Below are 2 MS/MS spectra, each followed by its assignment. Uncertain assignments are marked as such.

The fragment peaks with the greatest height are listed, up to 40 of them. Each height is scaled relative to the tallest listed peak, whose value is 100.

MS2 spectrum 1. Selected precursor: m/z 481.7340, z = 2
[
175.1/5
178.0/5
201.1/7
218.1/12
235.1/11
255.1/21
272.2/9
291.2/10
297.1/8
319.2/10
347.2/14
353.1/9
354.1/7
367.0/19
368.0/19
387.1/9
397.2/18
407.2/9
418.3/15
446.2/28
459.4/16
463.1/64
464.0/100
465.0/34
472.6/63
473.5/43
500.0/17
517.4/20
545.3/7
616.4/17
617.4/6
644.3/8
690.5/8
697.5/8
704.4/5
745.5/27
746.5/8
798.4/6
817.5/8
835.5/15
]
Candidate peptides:
1. GC[+57.0215]EVVVS[+27.9949]GK - fairly high, 85%
Share of listed intensity explained: 33%
Neutral mass: 961.453 Da
Ion assignments: y3 +S[+27.9949]GK (319.2) | y4 +V (418.3) | y5 +V (517.4) | y6 +V (616.4) | y7 +E (745.5) | b2 +GC[+57.0215] (218.1) | b3 +E (347.2) | b4 +V (446.2) | b5 +V (545.3) | b6 +V (644.3) | b8-H2O (798.4) | prec-H2O++ (472.6) | y6 M+1 (617.4) | y7 M+1 (746.5)

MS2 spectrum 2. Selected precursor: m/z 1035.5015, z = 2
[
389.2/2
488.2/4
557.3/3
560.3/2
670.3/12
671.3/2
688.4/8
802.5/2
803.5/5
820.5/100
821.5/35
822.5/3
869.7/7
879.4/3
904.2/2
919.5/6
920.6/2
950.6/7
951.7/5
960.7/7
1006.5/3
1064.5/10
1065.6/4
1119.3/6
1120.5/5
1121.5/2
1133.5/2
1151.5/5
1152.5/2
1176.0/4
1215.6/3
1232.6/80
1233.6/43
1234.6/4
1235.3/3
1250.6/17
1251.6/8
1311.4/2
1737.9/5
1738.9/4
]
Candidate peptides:
1. [+57.0215]-M[+15.9949]DSVKWDESRFQEIVK - very low, 30%
Neutral mass: 2068.988 Da
Ion assignments: y7 (919.5) | y8 +S (1006.5) | y10 +DE (1250.6) | b6 (820.5) | b8 +DE (1064.5) | b9 +S (1151.5) | y10-H2O (1232.6) | b3-H2O (389.2) | b6-H2O (802.5) | b6-NH3 (803.5) | b9-H2O (1133.5) | b6 M+1 (821.5) | y7 M+1 (920.6) | b8 M+1 (1065.6) | b9 M+1 (1152.5) | y10-H2O M+1 (1233.6) | y10 M+1 (1251.6)

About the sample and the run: Sample: Saccharomyces cerevisiae. Digested with trypsin. Spectra were acquired on Orbitrap Fusion. MS2 resolution: low (0.5 m/z tolerance).